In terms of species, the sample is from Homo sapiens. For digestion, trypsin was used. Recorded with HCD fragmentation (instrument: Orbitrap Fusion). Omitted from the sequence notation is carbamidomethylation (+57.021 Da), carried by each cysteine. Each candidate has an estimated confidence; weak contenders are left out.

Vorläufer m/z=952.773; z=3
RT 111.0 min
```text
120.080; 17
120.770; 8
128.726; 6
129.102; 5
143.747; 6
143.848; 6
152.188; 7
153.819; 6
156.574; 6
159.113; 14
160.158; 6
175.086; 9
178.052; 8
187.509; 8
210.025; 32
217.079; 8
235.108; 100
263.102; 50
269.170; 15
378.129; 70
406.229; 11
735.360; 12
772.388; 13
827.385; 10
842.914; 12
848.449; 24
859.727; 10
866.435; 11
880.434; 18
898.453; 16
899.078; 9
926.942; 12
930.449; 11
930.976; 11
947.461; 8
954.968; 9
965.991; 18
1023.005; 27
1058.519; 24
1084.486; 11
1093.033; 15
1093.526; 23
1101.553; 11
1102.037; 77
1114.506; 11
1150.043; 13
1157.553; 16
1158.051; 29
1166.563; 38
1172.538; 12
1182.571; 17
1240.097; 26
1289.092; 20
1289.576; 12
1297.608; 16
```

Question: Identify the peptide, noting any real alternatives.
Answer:
  DFDFESANAQFNK(+8)EEIDR(+10)EFHNK(+8) 0.99

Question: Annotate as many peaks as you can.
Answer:
imm F: 120.080
internal ES: 217.079
a2: 235.108
b2: 263.102
y2: 269.170
b3: 378.129
y3: 406.229
y6: 848.449
y13++: 866.435
y15++: 965.991
y16++: 1023.005
y17++: 1058.519
y18-H2O++: 1093.033
y18-NH3++: 1093.526
y18++: 1102.037
y19-H2O++: 1157.553
y19-NH3++: 1158.051
y19++: 1166.563
y20++: 1240.097
y21-NH3++: 1289.092
y21++: 1297.608

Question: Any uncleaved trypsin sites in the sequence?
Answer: It has none.